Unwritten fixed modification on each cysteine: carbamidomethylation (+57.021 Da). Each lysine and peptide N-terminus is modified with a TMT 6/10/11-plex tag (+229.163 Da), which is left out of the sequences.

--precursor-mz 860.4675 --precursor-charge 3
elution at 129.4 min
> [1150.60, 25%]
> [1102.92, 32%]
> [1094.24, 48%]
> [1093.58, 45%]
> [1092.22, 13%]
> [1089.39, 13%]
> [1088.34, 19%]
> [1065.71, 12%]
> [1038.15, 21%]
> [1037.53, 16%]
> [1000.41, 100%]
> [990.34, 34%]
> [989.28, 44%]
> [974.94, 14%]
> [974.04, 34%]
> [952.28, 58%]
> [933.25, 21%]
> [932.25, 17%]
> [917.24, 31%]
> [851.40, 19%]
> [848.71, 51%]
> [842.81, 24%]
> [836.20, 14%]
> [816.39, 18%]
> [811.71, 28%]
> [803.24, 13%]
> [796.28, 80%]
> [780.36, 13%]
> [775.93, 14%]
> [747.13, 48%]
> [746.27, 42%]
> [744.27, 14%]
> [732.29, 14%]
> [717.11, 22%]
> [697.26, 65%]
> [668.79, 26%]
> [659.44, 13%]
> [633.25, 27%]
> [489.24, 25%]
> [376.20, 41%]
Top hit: RLS[Phospho]VEEAVAAGVVGGEIQEK (very strong, 99%)
Modified residues: phosphorylation on S3
Bonds covered: 9 of 19
Protein match: Epiplakin (Eppk1, Q8R0W0)
Observed mass: 2578.381 Da
Identified fragments:
376.20 y1
633.25 y3
659.44 b10-H2O^2
668.79 b10^2
697.26 b12-H3PO4^2 or b11^2
746.27 y4
747.13 b13-H3PO4^2 or b4-H2O
796.28 b13^2 or b5-H3PO4
917.24 b16^2
932.25 y6
974.04 b17^2
989.28 y7
990.34 y7+i
1038.15 b18^2
1088.34 y8
1089.39 y8+i
1093.58 b19-H2O^2
1094.24 b7
1102.92 b19^2

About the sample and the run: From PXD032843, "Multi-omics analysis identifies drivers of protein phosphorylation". Sample species: Mus musculus. The study asks which genetic factors drive protein phosphorylation across genetically diverse mice. Heart, kidney and liver from one male and one female mouse of each of 58 Collaborative Cross strains were profiled for proteins, phosphopeptides and transcripts. Phosphorylation QTL were mapped and mediation analysis identified kinases and other regulators. Each run is a TMT multiplex of many mice. Sample details: strain: Collaborative Cross strains (mixed in multiplex); material: liver; treatment: fasted 6 hours; extract: Fe-NTA phosphopeptide enrichment; multiplexed samples: male and female mice of 58 Collaborative Cross strains plus pooled reference. Cleaved with trypsin. Dissociation method: CID. The fragment scans are low resolution (about ±0.5 m/z).